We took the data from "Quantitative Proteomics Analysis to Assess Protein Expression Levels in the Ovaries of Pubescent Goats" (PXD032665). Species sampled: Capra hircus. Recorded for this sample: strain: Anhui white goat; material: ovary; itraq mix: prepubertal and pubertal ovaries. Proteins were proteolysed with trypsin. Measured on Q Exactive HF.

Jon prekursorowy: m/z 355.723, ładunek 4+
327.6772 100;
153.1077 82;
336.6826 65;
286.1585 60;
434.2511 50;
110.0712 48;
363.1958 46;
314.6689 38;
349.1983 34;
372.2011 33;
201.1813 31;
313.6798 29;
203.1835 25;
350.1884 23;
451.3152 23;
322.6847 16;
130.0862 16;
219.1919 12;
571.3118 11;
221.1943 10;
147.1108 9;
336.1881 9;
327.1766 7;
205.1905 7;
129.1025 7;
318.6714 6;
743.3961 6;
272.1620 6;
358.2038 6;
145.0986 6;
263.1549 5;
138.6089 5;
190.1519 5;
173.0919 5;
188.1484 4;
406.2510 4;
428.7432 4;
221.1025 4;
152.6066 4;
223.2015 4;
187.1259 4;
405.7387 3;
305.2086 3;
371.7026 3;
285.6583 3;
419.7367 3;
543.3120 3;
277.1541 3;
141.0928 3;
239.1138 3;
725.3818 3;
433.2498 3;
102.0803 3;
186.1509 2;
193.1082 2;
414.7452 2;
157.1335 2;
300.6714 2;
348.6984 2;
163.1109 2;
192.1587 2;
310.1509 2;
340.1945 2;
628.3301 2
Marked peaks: 451.3152 y(1); 434.2511 b(1); 571.3118 b(2); 286.1585 b(2)++; 336.6826 b(3)++; 743.3961 b(4); 372.2011 b(4)++; 428.7432 b(5)++; 277.1541 b(2)-H2O++; 327.6772 b(3)-H2O++; 725.3818 b(4)-H2O; 363.1958 b(4)-H2O++; 419.7367 b(5)-H2O++; 543.3120 a(2); 173.0919 int(TA); 221.1025 int(HT-H2O); 239.1138 int(HT); 310.1509 int(HTA); 110.0712 immonium H; 305.2086 tag ion
Peptide candidates:
* [+304.2054]-EHTALLK[+304.2054], probability 98%
Mods: an iTRAQ 8-plex tag on the N-terminus and an iTRAQ 8-plex tag on K7; Calculated mass: 1418.8707 Da; Bond coverage: 6 of 6; Precursor neutral mass: 1418.863 Da; Stretches of unproven order: none